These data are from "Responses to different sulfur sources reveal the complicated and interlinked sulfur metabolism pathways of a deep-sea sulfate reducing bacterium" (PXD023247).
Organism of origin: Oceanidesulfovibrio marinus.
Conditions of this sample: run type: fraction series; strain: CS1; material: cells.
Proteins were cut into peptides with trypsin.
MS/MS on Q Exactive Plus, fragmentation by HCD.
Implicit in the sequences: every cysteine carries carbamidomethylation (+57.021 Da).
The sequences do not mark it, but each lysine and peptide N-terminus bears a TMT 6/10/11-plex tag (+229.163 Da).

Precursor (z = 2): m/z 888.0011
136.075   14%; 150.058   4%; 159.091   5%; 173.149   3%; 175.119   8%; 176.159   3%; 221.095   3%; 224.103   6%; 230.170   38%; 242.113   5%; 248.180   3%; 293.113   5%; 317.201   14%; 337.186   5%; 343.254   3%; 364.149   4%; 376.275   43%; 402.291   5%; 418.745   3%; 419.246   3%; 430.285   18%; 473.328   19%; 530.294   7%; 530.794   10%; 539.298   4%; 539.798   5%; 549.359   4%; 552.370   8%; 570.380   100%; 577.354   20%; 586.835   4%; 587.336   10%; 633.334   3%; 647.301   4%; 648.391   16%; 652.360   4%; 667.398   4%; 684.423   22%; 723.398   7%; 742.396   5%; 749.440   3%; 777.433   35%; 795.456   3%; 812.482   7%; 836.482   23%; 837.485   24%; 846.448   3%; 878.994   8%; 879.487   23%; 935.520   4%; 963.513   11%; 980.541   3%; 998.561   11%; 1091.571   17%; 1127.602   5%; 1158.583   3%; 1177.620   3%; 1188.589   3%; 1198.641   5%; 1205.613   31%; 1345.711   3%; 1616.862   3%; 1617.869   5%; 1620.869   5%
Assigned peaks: 376.275 y1, 473.328 y2, 570.380 y3, 684.423 y4, 812.482 y5, 998.561 y6, 1127.602 y7, 1198.641 y8, 1345.711 y9, 317.201 b1, 430.285 b2, 577.354 b3, 648.391 b4, 777.433 b5, 963.513 b6, 1091.571 b7, 1205.613 b8, 552.370 y3-H2O, 667.398 y4-NH3, 795.456 y5-NH3, 1188.589 b8-NH3, 402.291 a2, 549.359 a3, 749.440 a5, 935.520 a6, 1177.620 a8, 878.994 prec-H2O++, 879.487 prec-NH3++, 159.091 imm W, 230.170 tag ion
Call: SLFAEWQNPPK, probability 0.99
Intensity explained: 71%; Backbone bonds with an ion: 10 of 10; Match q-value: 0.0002; Neutral mass: 1773.988 Da; Residues whose order the peaks leave open: none